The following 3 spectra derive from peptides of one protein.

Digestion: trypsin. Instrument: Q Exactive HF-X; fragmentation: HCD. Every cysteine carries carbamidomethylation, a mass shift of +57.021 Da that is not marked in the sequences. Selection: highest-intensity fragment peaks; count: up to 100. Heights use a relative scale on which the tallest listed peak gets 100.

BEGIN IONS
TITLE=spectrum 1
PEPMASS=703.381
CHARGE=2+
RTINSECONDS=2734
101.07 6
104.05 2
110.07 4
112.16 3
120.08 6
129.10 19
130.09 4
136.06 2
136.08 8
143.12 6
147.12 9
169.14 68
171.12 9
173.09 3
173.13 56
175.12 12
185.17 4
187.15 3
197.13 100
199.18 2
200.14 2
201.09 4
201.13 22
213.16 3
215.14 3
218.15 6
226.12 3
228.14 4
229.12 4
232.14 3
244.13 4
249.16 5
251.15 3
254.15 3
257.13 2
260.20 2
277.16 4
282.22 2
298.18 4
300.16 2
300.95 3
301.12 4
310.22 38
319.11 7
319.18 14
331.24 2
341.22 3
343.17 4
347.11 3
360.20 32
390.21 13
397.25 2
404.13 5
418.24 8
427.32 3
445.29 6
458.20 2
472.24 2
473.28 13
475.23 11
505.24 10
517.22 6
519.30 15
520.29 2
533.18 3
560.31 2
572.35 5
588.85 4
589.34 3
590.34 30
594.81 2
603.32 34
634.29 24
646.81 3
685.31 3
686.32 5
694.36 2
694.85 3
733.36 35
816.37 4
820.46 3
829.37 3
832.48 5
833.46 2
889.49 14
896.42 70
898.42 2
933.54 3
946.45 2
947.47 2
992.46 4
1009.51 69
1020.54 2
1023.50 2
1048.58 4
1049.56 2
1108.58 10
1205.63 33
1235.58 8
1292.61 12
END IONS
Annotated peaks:
| m/z | ion |
|---|---|
| 175.12 | y1 +R |
| 390.21 | y3 +TN |
| 505.24 | y4 +D |
| 634.29 | y5 +E |
| 733.36 | y6 +V |
| 896.42 | y7 +Y |
| 1009.51 | y8 +I |
| 1108.58 | y9 +V |
| 1205.63 | y10 +P |
| 603.32 | y10^2 |
| 201.13 | b2 +TV |
| 298.18 | b3 +P |
| 397.25 | b4 +V |
| 594.81 | y10-NH3^2 |
| 173.13 | a2 |
| 310.22 | int(PVI) |
| 473.28 | int(PVIY) |
| 572.35 | int(PVIYV) |
| 136.08 | imm. Y |
Candidate: TVPVIYVEDTNR
Confidence in the match: 99%
Runners-up: none in contention

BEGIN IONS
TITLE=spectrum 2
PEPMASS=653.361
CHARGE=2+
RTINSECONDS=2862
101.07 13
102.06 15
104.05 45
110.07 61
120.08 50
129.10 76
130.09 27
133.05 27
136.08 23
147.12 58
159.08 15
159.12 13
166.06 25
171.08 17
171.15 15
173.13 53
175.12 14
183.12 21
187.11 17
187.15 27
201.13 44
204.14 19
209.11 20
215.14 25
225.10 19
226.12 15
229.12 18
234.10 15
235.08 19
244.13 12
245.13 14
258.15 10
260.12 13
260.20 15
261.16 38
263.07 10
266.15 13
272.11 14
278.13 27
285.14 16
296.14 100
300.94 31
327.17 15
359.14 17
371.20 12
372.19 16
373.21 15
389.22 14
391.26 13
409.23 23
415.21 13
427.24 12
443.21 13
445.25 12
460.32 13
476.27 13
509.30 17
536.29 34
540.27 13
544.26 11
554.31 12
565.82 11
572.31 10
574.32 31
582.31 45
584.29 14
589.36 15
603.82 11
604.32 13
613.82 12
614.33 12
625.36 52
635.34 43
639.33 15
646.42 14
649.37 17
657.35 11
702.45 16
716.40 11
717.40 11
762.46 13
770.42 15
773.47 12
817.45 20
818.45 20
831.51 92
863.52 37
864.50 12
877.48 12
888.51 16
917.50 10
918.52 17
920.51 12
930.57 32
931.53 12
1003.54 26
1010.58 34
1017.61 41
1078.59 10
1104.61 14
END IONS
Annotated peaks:
| m/z | ion |
|---|---|
| 147.12 | y1 +K |
| 261.16 | y2 +N |
| 389.22 | y3 +Q |
| 536.29 | y4 +F |
| 649.37 | y5 +L |
| 762.46 | y6 +L |
| 863.52 | y7 +T |
| 1010.58 | y8 +F |
| 574.32 | y9^2 +H |
| 159.08 | b2 +GT |
| 296.14 | b3 +H |
| 443.21 | b4 +F |
| 544.26 | b5 +T |
| 657.35 | b6 +L |
| 770.42 | b7 +L |
| 917.50 | b8 +F |
| 129.10 | y1-H2O |
| 130.09 | y1-NH3 |
| 244.13 | y2-NH3 |
| 372.19 | y3-NH3 |
| 565.82 | y9-NH3^2 |
| 278.13 | b3-H2O |
| 639.33 | b6-H2O |
| 415.21 | a4 |
| 101.07 | imm. Q |
| 110.07 | imm. H |
| 120.08 | imm. F |
Candidate: GTHFTLLFQNK
Confidence in the match: 99%
Runners-up: none in contention
Another precursor seems to contribute: GTMSVGQSVSLIK, charge 2, m/z 653.86; its peaks: y2 260.20, y4 460.32, y6 646.42, y8 831.51, y9 930.57, y10 1017.61

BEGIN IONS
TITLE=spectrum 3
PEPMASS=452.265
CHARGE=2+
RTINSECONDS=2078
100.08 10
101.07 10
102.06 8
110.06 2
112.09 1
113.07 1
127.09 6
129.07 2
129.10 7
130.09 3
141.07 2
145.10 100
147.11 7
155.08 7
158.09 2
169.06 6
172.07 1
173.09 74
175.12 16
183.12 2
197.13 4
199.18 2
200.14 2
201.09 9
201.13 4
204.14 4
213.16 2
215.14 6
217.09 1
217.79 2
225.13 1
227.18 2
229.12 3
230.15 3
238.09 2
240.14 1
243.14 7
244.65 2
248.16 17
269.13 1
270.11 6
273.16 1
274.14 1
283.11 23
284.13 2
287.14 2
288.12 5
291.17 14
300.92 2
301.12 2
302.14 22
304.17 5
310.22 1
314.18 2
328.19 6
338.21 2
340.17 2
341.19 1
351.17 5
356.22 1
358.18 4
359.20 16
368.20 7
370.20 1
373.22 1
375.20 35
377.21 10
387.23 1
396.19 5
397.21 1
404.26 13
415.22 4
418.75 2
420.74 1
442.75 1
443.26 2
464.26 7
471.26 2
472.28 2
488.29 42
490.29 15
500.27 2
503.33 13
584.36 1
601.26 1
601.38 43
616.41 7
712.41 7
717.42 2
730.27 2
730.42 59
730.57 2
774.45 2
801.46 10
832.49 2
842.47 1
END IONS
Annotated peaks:
| m/z | ion |
|---|---|
| 147.11 | y1 +K |
| 204.14 | y2 +G |
| 291.17 | y3 +S |
| 404.26 | y4 +I |
| 503.33 | y5 +V |
| 616.41 | y6 +I |
| 832.49 | y8 +TD |
| 173.09 | b2 +AT |
| 288.12 | b3 +D |
| 500.27 | b5 +IV |
| 129.10 | y1-H2O |
| 130.09 | y1-NH3 |
| 273.16 | y3-H2O |
| 274.14 | y3-NH3 |
| 387.23 | y4-NH3 |
| 155.08 | b2-H2O |
| 270.11 | b3-H2O |
| 145.10 | a2 |
| 443.26 | prec-H2O^2 |
| 328.19 | int(DIV) |
Candidate: ATDIVISGK
Confidence in the match: 90%
Runners-up: none in contention
Another precursor seems to contribute: TAELIAER, charge 2, m/z 451.75; its peaks: y1 175.12, b3 302.14, y2 304.17, y3 375.20, b4 415.22, y4 488.29, y5 601.38, y6 730.42, y7 801.46

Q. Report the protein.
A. UDP-N-acetylmuramoyl-L-alanyl-D-glutamate--2,6-diaminopimelate ligase (murE, A0A1D2LWG4, Brochothrix thermosphacta).

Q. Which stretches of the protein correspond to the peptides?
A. TVPVIYVEDTNR (73-84), ATDIVISGK (269-277), GTHFTLLFQNK (278-288).

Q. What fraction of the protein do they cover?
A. Out of 488 residues, 32; that is 7%.